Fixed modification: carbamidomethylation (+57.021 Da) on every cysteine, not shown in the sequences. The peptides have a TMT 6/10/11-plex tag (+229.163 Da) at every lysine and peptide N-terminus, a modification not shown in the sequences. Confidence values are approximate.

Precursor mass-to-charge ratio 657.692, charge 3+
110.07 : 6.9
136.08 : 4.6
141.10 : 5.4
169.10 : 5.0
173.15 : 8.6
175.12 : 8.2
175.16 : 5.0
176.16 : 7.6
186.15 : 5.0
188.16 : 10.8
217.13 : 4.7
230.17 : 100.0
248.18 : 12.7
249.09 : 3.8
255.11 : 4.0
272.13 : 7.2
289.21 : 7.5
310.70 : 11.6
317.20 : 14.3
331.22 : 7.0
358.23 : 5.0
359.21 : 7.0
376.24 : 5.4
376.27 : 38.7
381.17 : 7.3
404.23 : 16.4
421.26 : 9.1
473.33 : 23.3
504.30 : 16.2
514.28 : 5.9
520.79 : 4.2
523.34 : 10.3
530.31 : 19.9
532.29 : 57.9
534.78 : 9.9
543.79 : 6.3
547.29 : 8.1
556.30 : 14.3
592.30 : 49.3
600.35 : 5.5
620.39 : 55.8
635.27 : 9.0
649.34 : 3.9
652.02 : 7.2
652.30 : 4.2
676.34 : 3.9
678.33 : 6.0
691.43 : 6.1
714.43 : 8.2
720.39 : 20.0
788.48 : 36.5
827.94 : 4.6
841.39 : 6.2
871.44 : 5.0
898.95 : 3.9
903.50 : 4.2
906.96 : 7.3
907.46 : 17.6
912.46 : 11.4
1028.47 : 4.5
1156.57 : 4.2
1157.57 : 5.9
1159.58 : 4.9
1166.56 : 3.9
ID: SSQPPADRDPAPFK
Confidence: 99%
PTMs: only the fixed ones; Formula: C82[13C]8H141N21[15N]2O26; Share of listed intensity explained: 68%; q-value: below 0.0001; Stretches of unproven order: P4-D7
Peak labels: whole tag at 230.17; b3 at 532.29; y3 at 620.39; b9^2+ at 592.30; y1 at 376.27; y5 at 788.48; y11^2+ at 720.39; y7^2+ at 530.31; b2 at 404.23; a3 at 504.30; b1 at 317.20; y3^2+ at 310.70; b7 at 912.46; y2 at 523.34; b8^2+ at 534.78; a1 at 289.21; PPAD internal at 381.17; DR internal at 272.13; precursor-17^3+ at 652.02; y4 at 691.43; b3-18 at 514.28; a2 at 376.24; PA-28 internal at 141.10; PA internal at 169.10; y13^2+ at 827.94; PPADRD internal at 652.30; y6 at 903.50; b9-17 at 1166.56; b11^2+ at 676.34

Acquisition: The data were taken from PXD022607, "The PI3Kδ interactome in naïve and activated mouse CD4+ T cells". The sample is from Mus musculus. Sample conditions: material: CD4+ T cell blasts; extract: streptavidin affinity purification; mixed: p110δ-AviTag vs control pull-down, unstimulated vs TCR-stimulated. Digestion was done with trypsin. Setup: Q Exactive Plus, HCD.